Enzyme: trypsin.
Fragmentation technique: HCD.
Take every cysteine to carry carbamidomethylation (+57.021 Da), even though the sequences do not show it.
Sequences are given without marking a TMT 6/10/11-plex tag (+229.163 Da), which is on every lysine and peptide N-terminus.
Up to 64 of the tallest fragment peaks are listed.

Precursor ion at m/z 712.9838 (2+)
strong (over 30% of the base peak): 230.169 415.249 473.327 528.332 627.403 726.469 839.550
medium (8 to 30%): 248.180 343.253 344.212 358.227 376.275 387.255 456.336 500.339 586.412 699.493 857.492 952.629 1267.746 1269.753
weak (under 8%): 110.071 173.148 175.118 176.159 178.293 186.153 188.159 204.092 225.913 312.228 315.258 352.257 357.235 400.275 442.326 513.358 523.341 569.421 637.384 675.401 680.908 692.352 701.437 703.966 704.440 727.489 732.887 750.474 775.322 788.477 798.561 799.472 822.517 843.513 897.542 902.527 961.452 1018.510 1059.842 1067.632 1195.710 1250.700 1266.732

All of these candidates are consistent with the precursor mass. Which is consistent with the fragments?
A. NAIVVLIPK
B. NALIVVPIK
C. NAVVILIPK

Which one? A, NAIVVLIPK. Matching b and y ions: 12 for A, 6 for B and 10 for C.

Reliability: 99%
Matched peaks:
m/z 473.327: y2
m/z 230.169: cleaved tag
m/z 528.332: b3
m/z 415.249: b2
m/z 839.550: b6
m/z 726.469: b5
m/z 627.403: b4
m/z 376.275: y1
m/z 952.629: b7
m/z 344.212: b1
m/z 387.255: a2
m/z 586.412: y3
m/z 699.493: y4
m/z 500.339: a3
m/z 798.561: y5
m/z 312.228: IVV internal